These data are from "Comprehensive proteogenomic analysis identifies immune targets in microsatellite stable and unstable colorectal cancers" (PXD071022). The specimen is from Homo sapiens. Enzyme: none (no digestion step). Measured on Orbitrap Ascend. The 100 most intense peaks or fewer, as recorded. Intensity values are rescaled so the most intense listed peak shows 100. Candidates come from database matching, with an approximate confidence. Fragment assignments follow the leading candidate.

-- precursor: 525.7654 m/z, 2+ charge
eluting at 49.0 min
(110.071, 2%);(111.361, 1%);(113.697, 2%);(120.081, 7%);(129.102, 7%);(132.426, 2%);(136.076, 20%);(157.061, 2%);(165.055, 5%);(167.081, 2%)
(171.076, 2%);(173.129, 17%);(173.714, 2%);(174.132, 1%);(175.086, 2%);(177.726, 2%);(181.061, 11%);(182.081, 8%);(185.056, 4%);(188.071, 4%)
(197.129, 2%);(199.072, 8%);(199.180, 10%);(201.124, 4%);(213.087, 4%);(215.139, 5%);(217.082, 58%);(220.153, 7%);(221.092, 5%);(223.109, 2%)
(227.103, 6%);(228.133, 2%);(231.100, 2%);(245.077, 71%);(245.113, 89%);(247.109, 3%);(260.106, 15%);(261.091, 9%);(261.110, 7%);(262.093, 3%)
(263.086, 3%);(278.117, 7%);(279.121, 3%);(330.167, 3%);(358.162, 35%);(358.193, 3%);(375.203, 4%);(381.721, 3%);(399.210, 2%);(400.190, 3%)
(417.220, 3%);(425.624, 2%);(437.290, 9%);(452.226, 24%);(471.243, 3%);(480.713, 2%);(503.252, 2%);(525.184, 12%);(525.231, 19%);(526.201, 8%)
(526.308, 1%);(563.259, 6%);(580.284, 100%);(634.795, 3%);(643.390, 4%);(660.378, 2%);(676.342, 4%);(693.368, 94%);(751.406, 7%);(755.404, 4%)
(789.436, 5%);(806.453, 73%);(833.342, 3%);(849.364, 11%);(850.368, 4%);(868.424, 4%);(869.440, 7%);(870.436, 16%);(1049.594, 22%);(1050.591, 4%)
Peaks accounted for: 182.081 y1 +Y; 452.226 y3 +RN; 580.284 y4 +Q; 693.368 y5 +I; 806.453 y6 +L; 245.077 b2 +DE; 358.162 b3 +L; 471.243 b4 +I; 755.404 b6 +QR; 869.440 b7 +N; 563.259 y4-NH3; 676.342 y5-NH3; 217.082 a2; 330.167 a3; 399.210 internal QRN; 136.076 imm Y
Rank 1: DELIQRNY (confident, 99%)
Chemical formula: C45H71N13O16
Cleavages seen: 6 of 7
Protein match: Alpha-protein kinase 2 (ALPK2, Q86TB3)
Protein positions: 1968-1975
Protein's organism: Homo sapiens
Observed mass: 1049.516 Da
Residues the ladder does not order: D1-E2